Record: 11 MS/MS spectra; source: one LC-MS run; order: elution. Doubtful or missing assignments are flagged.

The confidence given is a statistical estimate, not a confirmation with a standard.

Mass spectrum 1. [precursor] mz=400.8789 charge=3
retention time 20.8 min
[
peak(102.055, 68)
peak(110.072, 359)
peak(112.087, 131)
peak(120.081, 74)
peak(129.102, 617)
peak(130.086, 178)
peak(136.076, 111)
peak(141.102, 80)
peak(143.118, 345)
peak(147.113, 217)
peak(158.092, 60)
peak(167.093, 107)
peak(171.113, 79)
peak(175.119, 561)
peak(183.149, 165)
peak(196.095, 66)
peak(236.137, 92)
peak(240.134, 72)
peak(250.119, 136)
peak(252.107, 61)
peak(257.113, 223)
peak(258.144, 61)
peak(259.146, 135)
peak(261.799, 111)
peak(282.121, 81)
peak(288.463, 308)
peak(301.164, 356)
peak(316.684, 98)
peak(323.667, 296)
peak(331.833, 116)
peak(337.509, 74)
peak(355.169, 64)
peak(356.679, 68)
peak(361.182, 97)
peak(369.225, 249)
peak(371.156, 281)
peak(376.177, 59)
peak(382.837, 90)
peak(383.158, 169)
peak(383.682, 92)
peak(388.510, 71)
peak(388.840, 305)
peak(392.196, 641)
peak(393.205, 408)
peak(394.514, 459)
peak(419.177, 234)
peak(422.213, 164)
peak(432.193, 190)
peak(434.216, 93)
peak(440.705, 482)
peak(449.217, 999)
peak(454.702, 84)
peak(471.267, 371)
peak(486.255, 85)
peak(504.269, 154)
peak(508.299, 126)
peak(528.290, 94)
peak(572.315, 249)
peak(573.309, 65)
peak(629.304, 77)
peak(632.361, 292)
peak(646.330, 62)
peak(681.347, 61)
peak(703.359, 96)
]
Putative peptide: H[+57.0215]SHPLTPAQR
How sure: 0.50
Next best: HSH[+57.0215]PLTPAQR (0.05)
The peaks do not settle the modification site.
Interpreted peaks (best match):
  175.119 y1
  471.267 y4
  236.137 y4^2
  572.315 y5
  282.121 b2
  419.177 b3
  158.092 y1-17
  356.679 b6-18^2
  167.093 a1
  110.072 Imm-H
  112.087 Imm-R-17

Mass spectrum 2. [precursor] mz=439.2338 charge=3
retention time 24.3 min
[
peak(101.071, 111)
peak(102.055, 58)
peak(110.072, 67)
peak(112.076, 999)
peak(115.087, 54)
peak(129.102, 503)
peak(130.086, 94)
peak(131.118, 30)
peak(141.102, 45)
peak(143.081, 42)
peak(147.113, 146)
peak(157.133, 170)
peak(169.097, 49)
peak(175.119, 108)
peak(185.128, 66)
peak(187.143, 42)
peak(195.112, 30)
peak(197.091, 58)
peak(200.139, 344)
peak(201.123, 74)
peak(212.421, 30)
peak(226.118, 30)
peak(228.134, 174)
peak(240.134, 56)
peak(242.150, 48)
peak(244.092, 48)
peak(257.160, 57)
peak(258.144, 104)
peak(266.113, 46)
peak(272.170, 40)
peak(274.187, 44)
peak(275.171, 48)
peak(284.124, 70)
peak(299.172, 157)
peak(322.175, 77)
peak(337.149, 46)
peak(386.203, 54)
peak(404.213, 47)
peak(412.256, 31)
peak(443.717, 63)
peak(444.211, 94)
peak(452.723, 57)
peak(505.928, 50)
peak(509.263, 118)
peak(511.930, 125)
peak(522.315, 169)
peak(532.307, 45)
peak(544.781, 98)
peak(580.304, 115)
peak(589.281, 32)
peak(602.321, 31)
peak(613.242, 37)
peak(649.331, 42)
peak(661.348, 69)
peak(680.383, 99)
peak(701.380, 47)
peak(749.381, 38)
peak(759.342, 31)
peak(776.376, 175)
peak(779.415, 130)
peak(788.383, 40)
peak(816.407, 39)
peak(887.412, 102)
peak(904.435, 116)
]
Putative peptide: K[+27.9949]AALQDEKEQK
How sure: 0.85
Next best: [+27.9949]-KAALQDEKEQK (0.05)
The peaks do not settle the modification site.
Modified residues: formylation on K1
Precursor error: +1.2 ppm
Explained intensity: 56%
Backbone bonds with an ion: 10 of 10
Organism: Mus musculus
Interpreted peaks (best match):
  147.113 y1
  275.171 y2
  404.213 y3
  532.307 y4
  661.348 y5
  776.376 y6
  904.435 y7
  452.723 y7^2
  509.263 y8^2
  544.781 y9^2
  580.304 y10^2
  228.134 b2
  299.172 b3
  412.256 b4
  130.086 y1-17
  257.160 y2-18
  258.144 y2-17
  386.203 y3-18
  322.175 y5-18^2
  887.412 y7-17
  443.717 y7-18^2
  444.211 y7-17^2
  129.102 a1
  200.139 a2
  115.087 int(AA-28)
  143.081 int(AA)
  157.133 int(AL-28)
  185.128 int(AL)
  242.150 int(LQ)
  244.092 int(QD)
  101.071 Imm-Q
  102.055 Imm-E

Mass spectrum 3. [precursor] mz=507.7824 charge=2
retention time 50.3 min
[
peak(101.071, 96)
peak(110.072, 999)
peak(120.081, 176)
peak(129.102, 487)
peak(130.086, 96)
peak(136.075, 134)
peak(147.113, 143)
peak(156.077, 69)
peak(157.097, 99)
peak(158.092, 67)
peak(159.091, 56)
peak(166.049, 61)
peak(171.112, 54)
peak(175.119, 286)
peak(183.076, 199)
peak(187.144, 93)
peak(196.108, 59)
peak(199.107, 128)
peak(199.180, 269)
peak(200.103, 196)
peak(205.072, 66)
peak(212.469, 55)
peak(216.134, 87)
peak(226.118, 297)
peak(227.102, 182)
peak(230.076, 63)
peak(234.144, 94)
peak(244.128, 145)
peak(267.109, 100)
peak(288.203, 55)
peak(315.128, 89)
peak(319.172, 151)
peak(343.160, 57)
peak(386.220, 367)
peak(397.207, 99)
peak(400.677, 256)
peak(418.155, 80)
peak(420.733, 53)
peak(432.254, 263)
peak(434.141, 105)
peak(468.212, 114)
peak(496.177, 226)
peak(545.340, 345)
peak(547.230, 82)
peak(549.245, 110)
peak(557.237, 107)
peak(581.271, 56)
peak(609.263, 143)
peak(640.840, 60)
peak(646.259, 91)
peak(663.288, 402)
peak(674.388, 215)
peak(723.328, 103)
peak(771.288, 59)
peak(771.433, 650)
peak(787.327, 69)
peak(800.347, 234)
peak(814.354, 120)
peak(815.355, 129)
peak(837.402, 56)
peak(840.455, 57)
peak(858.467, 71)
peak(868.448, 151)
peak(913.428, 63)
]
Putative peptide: [+27.9949]-KSPEIISGR
How sure: 0.75
Next best: K[+27.9949]SPEIISGR (0.10)
The peaks do not settle the modification site.
Organism: Mus musculus
Interpreted peaks (best match):
  175.119 y1
  319.172 y3
  432.254 y4
  545.340 y5
  674.388 y6
  771.433 y7
  386.220 y7^2
  858.467 y8
  157.097 b1
  244.128 b2
  840.455 b8
  420.733 b8^2
  158.092 y1-17
  226.118 b2-18
  227.102 b2-17
  129.102 a1
  216.134 a2

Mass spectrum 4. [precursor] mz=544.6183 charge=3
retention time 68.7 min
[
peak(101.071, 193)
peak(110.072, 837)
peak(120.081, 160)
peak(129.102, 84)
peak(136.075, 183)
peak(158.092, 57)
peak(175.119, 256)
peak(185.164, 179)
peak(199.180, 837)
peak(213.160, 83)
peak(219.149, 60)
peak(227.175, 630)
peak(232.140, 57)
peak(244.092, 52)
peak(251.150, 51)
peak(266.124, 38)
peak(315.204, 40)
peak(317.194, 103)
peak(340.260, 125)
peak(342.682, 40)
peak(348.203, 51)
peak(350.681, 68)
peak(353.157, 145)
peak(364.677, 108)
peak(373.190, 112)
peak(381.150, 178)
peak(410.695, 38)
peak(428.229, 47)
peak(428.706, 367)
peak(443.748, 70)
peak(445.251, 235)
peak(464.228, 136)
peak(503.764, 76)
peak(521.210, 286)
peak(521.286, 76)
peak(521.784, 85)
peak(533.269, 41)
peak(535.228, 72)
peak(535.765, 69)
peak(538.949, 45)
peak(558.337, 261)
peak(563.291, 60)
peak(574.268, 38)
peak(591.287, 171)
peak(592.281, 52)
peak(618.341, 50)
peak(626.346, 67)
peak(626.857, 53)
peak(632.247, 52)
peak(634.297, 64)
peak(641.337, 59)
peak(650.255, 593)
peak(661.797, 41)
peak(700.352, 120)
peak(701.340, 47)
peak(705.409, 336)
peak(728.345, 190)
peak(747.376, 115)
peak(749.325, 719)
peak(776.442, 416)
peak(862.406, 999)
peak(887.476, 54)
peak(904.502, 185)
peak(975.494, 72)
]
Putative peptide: [+27.9949]-TNHPLHQAFLQAAR
How sure: 0.75
Next best: T[+27.9949]NHPLHQAFLQAAR (0.05)
The peaks do not settle the modification site.
Organism: Mus musculus
Interpreted peaks (best match):
  175.119 y1
  317.194 y3
  445.251 y4
  558.337 y5
  705.409 y6
  776.442 y7
  904.502 y8
  521.286 y9^2
  626.346 y11^2
  244.092 b2
  381.150 b3
  591.287 b5
  728.345 b6
  364.677 b6^2
  428.706 b7^2
  464.228 b8^2
  158.092 y1-17
  428.229 y4-17
  887.476 y8-17
  574.268 b5-17
  353.157 a3
  563.291 a5
  700.352 a6
  538.949 precursor-17^3
  251.150 int(LH)
  266.124 int(HQ)
  348.203 int(HPL)
  101.071 Imm-Q
  110.072 Imm-H
  120.081 Imm-F
  521.784 y9^2 13C

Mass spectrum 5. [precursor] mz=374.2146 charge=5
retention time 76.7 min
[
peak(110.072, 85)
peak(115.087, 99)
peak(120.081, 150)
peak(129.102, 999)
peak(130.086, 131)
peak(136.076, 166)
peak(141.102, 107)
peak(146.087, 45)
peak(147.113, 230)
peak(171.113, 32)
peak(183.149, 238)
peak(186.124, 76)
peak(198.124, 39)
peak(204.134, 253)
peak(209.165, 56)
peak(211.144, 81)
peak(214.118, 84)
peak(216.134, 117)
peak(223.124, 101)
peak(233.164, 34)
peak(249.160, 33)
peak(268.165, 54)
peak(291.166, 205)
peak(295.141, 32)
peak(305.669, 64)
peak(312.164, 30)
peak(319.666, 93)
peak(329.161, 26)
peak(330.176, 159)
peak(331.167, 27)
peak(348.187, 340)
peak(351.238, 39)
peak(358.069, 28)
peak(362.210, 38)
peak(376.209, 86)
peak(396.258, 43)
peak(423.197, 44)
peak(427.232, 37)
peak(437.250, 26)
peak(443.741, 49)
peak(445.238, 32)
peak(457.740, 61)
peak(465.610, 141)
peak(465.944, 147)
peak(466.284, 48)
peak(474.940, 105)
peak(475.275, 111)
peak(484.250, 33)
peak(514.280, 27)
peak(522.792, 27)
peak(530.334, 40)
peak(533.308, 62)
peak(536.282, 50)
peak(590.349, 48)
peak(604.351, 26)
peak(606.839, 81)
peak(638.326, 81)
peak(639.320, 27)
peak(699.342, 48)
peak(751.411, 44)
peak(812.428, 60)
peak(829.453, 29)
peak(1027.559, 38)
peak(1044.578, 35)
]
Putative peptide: SKN[+0.9840]GIHLYLKPLGPGSGK
How sure: 0.80
Interpreted peaks:
  147.113 y1
  204.134 y2
  291.166 y3
  146.087 y3^2
  348.187 y4
  445.238 y5
  223.124 y5^2
  216.134 b2
  638.326 b6
  319.666 b6^2
  751.411 b7
  376.209 b7^2
  457.740 b8^2
  1027.559 b9
  514.280 b9^2
  474.940 b13^3
  129.102 y1-18
  130.086 y1-17
  186.124 y2-18
  330.176 y4-18
  427.232 y5-18
  214.118 y5-18^2
  198.124 b2-18
  171.113 int(GI)
  183.149 int(PL-28)
  211.144 int(PL)
  268.165 int(PLG)
  396.258 int(KPLG)
  423.197 int(N[+0.9840]GIH)
  110.072 Imm-H
  136.076 Imm-Y
  475.275 b13^3 13C

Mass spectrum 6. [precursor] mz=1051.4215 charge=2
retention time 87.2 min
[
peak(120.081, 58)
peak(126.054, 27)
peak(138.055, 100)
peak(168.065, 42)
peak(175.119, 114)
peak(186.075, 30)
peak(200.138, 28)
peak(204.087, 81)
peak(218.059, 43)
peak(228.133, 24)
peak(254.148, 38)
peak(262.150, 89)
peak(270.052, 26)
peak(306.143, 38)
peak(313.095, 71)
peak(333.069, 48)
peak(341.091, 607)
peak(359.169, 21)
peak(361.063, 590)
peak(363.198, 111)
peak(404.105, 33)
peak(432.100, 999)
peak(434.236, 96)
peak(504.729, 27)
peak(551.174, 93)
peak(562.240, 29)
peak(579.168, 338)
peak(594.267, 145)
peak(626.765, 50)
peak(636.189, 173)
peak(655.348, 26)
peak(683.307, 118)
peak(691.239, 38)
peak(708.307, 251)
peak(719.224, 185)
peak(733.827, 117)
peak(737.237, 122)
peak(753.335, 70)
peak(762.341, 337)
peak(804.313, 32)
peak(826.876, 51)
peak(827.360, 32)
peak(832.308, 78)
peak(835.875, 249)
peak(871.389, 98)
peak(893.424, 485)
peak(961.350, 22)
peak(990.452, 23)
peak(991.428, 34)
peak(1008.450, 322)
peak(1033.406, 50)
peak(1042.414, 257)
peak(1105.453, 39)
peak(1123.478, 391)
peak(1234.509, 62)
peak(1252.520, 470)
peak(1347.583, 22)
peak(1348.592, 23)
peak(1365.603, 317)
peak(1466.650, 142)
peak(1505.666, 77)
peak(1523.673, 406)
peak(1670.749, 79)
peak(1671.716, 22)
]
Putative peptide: not identified

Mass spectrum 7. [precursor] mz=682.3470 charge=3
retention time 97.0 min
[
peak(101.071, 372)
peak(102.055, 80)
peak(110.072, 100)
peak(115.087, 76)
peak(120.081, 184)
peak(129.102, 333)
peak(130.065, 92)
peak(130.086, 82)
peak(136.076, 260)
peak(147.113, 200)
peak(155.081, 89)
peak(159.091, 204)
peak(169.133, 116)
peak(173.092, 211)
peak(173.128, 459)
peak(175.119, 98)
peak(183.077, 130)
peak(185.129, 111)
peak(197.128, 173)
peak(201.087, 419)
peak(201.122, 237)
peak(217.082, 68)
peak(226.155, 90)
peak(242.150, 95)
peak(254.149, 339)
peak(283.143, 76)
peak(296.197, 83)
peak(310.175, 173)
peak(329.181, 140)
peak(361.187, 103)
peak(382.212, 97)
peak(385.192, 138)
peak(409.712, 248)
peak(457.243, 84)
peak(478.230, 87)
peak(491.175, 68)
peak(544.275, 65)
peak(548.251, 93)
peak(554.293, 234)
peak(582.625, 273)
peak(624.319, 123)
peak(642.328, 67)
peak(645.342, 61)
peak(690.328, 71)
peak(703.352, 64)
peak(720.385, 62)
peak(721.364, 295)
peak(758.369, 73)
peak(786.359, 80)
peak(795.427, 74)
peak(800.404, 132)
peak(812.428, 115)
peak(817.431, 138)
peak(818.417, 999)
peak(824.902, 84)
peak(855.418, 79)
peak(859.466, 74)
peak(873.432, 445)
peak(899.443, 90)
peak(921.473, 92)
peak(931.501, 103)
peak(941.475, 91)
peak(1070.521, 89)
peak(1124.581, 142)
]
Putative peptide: SLQPVVSC[+57.0215]GWLPPPAN[+0.9840]GHK
How sure: 0.80
Interpreted peaks:
  147.113 y1
  721.364 y7
  361.187 y7^2
  818.417 y8
  409.712 y8^2
  931.501 y9
  201.122 b2
  329.181 b3
  129.102 y1-18
  130.086 y1-17
  173.128 a2
  296.197 int(PVV)
  478.230 int(PPPAN[+0.9840])
  491.175 int(SC[+57.0215]GW)
  101.071 Imm-Q
  110.072 Imm-H
  159.091 Imm-W

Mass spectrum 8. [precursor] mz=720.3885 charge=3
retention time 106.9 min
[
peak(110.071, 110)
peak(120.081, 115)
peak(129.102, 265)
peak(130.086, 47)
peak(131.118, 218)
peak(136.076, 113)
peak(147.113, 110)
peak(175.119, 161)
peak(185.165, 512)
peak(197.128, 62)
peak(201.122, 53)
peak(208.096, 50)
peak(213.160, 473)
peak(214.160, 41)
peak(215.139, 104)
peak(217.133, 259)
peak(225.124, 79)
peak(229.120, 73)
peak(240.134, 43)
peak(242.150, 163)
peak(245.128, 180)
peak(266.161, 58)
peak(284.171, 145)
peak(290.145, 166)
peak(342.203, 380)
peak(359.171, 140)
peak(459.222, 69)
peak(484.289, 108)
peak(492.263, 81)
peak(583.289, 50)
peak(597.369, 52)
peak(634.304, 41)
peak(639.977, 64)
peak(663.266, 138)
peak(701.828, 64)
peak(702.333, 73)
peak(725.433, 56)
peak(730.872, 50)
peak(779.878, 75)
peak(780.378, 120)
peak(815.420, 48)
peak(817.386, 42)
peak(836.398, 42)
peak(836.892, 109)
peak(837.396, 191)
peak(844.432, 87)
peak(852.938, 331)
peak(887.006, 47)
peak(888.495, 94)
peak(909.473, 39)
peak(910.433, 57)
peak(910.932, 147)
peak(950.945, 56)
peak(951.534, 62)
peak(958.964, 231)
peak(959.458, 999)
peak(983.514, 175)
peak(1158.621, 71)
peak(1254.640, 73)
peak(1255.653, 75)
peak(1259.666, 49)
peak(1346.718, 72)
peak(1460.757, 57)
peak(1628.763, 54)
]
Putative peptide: IVEIPFNSTNK[+27.9949]YQLSIHK
How sure: 0.85
Modified residues: formylation on K11
Precursor error: +0.7 ppm
Explained intensity: 47%
Backbone bonds with an ion: 13 of 17
Organism: Mus musculus
Interpreted peaks:
  147.113 y1
  284.171 y2
  484.289 y4
  597.369 y5
  725.433 y6
  888.495 y7
  1158.621 y9
  1259.666 y10
  1346.718 y11
  1460.757 y12
  730.872 y12^2
  852.938 y14^2
  909.473 y15^2
  213.160 b2
  342.203 b3
  129.102 y1-18
  130.086 y1-17
  266.161 y2-18
  844.432 y14-17^2
  983.514 b9-18
  1254.640 b11-17
  185.165 a2
  359.171 int(PFN)
  459.222 int(STNK[+27.9949])
  110.071 Imm-H
  120.081 Imm-F
  136.076 Imm-Y
  1255.653 b11-17 13C

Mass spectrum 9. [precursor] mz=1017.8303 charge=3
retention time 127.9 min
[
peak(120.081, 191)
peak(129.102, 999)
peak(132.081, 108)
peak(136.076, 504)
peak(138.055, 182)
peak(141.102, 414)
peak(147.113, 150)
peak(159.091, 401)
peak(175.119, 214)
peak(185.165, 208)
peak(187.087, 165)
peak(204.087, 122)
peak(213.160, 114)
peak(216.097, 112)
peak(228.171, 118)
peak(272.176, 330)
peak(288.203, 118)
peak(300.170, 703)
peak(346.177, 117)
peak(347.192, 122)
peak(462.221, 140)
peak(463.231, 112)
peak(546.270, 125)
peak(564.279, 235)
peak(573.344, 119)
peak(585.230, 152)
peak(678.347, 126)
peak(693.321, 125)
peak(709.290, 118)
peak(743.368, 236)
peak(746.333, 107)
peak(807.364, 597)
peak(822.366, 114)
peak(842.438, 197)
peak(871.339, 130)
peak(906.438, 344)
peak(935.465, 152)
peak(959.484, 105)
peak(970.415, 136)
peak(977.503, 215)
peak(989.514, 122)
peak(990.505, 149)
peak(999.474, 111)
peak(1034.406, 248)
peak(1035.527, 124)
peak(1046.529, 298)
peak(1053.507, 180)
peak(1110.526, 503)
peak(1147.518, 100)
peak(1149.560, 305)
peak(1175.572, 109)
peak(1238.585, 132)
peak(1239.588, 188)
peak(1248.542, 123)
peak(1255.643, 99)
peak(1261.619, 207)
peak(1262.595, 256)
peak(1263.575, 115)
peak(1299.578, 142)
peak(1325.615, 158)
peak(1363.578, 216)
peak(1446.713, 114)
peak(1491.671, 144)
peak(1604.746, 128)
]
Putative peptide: KVTLMEEGFNPTVIKDTLYFM[+15.9949]DDAEK isolated at M+1
How sure: 0.99
Modified residues: oxidation on M21
Explained intensity: 40%
Backbone bonds with an ion: 15 of 25
Organism: Mus musculus
Interpreted peaks:
  147.113 y1
  347.192 y3
  462.221 y4
  871.339 y7
  1034.406 y8
  1147.518 y9
  1248.542 y10
  1363.578 y11
  1491.671 y12
  746.333 y12^2
  1604.746 y13
  1110.526 y19^2
  1239.588 y21^2
  228.171 b2
  573.344 b5
  1035.527 b9
  1149.560 b10
  1446.713 b13
  129.102 y1-18
  970.415 y8-64
  1299.578 y11-64
  999.474 y17-18^2
  346.177 int(TLM)
  120.081 Imm-F
  136.076 Imm-Y

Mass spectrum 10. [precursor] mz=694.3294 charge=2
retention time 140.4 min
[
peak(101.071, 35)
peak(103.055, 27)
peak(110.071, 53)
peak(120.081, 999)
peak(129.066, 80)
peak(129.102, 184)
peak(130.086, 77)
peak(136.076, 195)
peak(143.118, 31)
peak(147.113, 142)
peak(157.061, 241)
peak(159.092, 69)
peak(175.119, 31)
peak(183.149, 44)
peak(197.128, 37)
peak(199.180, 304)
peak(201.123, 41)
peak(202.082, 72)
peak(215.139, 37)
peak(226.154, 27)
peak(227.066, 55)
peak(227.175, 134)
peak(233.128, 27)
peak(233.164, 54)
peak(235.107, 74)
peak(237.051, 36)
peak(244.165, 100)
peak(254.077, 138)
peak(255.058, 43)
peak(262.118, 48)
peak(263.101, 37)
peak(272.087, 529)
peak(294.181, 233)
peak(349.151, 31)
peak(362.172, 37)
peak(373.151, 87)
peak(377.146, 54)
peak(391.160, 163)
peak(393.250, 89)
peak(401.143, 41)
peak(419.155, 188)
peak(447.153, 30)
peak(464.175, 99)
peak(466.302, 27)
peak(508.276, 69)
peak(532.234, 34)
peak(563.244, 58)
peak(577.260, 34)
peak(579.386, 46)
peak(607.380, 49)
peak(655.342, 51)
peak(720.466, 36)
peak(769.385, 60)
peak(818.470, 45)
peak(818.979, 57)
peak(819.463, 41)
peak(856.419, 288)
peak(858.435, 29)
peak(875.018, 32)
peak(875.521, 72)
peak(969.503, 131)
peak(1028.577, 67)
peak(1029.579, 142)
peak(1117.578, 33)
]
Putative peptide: [+27.9949]-QDFLSNFDVFK
How sure: 0.90
Modified residues: formylation on the N-terminus
Precursor error: -1.0 ppm
Explained intensity: 67%
Backbone bonds with an ion: 10 of 10
Organism: Mus musculus
Interpreted peaks:
  147.113 y1
  294.181 y2
  393.250 y3
  508.276 y4
  655.342 y5
  769.385 y6
  856.419 y7
  969.503 y8
  157.061 b1
  272.087 b2
  419.155 b3
  532.234 b4
  129.102 y1-18
  130.086 y1-17
  254.077 b2-18
  255.058 b2-17
  401.143 b3-18
  129.066 a1
  391.160 a3
  201.123 int(LS)
  202.082 int(SN)
  235.107 int(DF-28)
  262.118 int(NF)
  263.101 int(DF)
  349.151 int(SNF)
  362.172 int(FDV)
  377.146 int(NFD)
  464.175 int(SNFD)
  101.071 Imm-Q
  120.081 Imm-F

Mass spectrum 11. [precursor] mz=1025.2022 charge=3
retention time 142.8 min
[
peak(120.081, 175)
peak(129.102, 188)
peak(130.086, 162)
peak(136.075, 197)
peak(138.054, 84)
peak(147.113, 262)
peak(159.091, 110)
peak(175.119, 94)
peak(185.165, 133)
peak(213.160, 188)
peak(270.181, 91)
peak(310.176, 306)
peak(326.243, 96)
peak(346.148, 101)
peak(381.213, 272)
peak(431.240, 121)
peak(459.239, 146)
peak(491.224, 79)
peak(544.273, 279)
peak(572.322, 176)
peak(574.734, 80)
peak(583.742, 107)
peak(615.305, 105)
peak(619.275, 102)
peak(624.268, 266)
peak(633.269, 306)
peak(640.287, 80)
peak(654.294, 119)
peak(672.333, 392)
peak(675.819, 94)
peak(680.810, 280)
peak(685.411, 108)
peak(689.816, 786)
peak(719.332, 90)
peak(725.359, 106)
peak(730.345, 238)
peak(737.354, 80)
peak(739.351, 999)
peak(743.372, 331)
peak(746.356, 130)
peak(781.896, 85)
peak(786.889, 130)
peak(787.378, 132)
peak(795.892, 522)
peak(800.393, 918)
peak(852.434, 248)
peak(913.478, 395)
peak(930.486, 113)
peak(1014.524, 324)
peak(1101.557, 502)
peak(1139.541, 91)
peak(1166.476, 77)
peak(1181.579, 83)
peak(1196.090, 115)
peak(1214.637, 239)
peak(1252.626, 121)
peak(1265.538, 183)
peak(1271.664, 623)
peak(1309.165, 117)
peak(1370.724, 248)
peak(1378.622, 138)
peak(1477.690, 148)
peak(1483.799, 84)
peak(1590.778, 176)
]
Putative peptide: ASSGSSGGKMDNSVLVLIVGLSTIGAGAYAYK
How sure: 0.99
Modified residues: none
Precursor error: +1.5 ppm
Explained intensity: 82%
Backbone bonds with an ion: 20 of 31
Organism: Mus musculus
Peptide ends: one end was not made by the enzyme
Interpreted peaks:
  147.113 y1
  310.176 y2
  381.213 y3
  544.273 y4
  615.305 y5
  672.333 y6
  743.372 y7
  800.393 y8
  913.478 y9
  1014.524 y10
  1101.557 y11
  1214.637 y12
  1271.664 y13
  1370.724 y14
  1483.799 y15
  719.332 b9
  1166.476 b13
  583.742 b13^2
  1265.538 b14
  633.269 b14^2
  1378.622 b15
  689.816 b15^2
  1477.690 b16
  739.351 b16^2
  1590.778 b17
  795.892 b17^2
  852.434 b18^2
  930.486 b20^2
  129.102 y1-18
  130.086 y1-17
  574.734 b13-18^2
  624.268 b14-18^2
  680.810 b15-18^2
  730.345 b16-18^2
  786.889 b17-18^2
  787.378 b17-17^2
  185.165 int(VL-28)
  213.160 int(VL)
  270.181 int(IVG)
  326.243 int(LVL)
  136.075 Imm-Y

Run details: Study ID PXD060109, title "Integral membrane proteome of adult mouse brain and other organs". The sample was taken from Mus musculus. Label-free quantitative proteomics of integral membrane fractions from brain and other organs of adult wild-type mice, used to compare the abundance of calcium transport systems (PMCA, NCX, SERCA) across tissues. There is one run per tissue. Sample details: genotype: wild type; material: kidney; extract: integral membrane fraction (carbonate-extracted); time: adult. The peptides result from digestion with trypsin.